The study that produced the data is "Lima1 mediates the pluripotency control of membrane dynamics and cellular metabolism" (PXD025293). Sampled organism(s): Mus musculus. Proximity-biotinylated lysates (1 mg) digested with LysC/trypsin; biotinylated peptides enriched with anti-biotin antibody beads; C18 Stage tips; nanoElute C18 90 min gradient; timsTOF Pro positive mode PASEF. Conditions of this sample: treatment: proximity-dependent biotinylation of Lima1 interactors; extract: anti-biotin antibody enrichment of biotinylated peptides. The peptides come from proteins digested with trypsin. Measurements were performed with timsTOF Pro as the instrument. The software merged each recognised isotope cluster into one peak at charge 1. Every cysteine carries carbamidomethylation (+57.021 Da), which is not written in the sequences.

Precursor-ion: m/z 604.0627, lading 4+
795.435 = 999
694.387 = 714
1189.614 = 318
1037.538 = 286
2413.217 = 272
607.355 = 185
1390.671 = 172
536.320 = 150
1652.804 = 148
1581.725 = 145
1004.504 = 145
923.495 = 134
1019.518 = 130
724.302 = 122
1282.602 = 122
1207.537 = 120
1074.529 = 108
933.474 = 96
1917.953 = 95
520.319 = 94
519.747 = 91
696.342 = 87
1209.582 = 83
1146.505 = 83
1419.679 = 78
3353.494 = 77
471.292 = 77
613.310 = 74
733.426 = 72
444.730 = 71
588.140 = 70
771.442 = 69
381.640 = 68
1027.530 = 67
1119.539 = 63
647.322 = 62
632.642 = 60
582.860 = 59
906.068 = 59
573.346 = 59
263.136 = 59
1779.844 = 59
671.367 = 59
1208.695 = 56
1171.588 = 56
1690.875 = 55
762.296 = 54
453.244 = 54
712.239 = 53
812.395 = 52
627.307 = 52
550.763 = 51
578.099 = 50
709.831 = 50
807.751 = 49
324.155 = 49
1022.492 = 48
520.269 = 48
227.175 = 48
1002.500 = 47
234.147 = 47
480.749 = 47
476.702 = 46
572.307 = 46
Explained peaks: [(471.292, "y4"), (733.426, "y6 +VY"), (1189.614, "y10"), (520.319, "b5"), (709.831, "b14²⁺"), (1581.725, "b15 +Y"), (1779.844, "b17 +VV"), (1652.804, "y15-NH3"), (1207.537, "b12-NH3"), (1019.518, "b19-H2O²⁺")]
Best hit: HAVLVHSGDNHGGHYVVYLNPK
Reliability: very weak
Other contenders: n/a
Precursor neutral mass: 2412.222 Da